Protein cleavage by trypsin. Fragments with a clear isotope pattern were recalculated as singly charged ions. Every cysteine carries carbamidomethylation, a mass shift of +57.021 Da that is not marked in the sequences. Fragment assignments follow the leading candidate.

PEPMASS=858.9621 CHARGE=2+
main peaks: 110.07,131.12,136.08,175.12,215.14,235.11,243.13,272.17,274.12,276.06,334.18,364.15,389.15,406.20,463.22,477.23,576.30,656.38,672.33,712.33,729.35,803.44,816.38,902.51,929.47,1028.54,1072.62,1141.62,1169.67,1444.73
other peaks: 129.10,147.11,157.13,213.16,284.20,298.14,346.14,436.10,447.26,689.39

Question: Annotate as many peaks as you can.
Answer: 129.10: y1-H2O, 136.08: Y immonium, 147.11: y1, 213.16: int(VL), 215.14: a2, 235.11: int(YA), 243.13: b2, 284.20: int(AVL), 334.18: int(YAV), 346.14: int(EYA-H2O), 364.15: int(EYA), 406.20: b3, 447.26: int(YAVL), 463.22: int(EYAV), 477.23: b4, 576.30: b5, 672.33: y6, 689.39: b6, 712.33: y7-NH3, 729.35: y7, 816.38: y8, 929.47: y9, 1028.54: y10, 1141.62: y11

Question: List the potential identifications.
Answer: IEYAVLVLSGPNNEAK
Est. probability: 99%

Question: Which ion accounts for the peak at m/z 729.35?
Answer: The ion observed at m/z 729.35 is y7. It represents the last 7 residues (GPNNEAK), charge 1+.

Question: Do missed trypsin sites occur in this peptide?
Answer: Zero missed sites.

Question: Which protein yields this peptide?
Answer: Hexosyltransferase (LOC118262662, A0A2H1VJ31, Spodoptera frugiperda), residues 54 to 69.